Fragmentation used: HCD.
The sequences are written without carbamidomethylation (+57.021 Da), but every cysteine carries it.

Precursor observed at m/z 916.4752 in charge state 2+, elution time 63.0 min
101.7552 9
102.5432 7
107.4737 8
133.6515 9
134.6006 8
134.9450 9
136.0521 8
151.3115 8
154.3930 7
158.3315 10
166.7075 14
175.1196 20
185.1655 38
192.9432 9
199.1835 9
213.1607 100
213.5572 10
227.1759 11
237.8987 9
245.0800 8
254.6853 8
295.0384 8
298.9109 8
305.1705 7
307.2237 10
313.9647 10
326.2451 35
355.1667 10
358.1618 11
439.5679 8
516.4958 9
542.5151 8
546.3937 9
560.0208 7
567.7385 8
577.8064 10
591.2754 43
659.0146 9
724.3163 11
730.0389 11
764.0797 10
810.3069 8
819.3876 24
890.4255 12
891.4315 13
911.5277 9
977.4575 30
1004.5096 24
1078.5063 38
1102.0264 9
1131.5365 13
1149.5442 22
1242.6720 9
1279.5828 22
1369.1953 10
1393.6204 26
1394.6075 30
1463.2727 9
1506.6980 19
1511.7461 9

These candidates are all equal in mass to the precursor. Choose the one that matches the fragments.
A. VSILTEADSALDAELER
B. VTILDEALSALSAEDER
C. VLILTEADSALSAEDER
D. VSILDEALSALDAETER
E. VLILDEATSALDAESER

Option E: VLILDEATSALDAESER. The b and y ions that match come to 1 for A, 4 for B, 8 for C, 1 for D and 11 for E.

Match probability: 99%
Peak labels:
175.1196 → y1+
185.1655 → a2+
199.1835 → internal LI-CO
213.1607 → b2+
227.1759 → internal LI
245.0800 → internal DE
326.2451 → b3+
358.1618 → internal LDE
591.2754 → y5+
819.3876 → y7+
890.4255 → y8+
891.4315 → y8+ iso1
977.4575 → y9+
1078.5063 → y10+
1131.5365 → y11-H2O+
1149.5442 → y11+
1393.6204 → y13+
1506.6980 → y14+